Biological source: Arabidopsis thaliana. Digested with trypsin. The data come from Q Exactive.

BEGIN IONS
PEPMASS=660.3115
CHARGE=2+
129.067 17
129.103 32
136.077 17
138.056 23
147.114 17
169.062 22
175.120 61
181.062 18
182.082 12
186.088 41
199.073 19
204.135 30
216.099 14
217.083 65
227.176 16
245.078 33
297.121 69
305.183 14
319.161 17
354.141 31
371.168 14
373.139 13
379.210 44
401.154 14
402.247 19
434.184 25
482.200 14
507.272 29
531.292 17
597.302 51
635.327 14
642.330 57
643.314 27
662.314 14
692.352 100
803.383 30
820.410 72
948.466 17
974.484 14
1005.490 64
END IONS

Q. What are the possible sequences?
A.
  EGQGQQGQQGFR: very high

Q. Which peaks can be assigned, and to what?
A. y(6) = 692.352, y(7) = 820.410, b(3)-H2O = 297.121, y(9) = 1005.490, y(1) = 175.120, y(3) = 379.210, int. GQ = 186.088, b(4)-H2O = 354.141, y(7)-NH3 = 803.383, y(4) = 507.272, b(2)-H2O = 169.062, y(8) = 948.466, int. GQGQ = 371.168, y(5) = 635.327, b(5)-H2O = 482.200

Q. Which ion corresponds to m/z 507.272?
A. The peak at m/z 507.272 is y(4): the last 4 residues (QGFR), charge 1+.

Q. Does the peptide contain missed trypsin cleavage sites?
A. It has none.

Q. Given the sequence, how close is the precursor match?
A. The calculated m/z comes out at 660.3080, for an error of +5.3 ppm.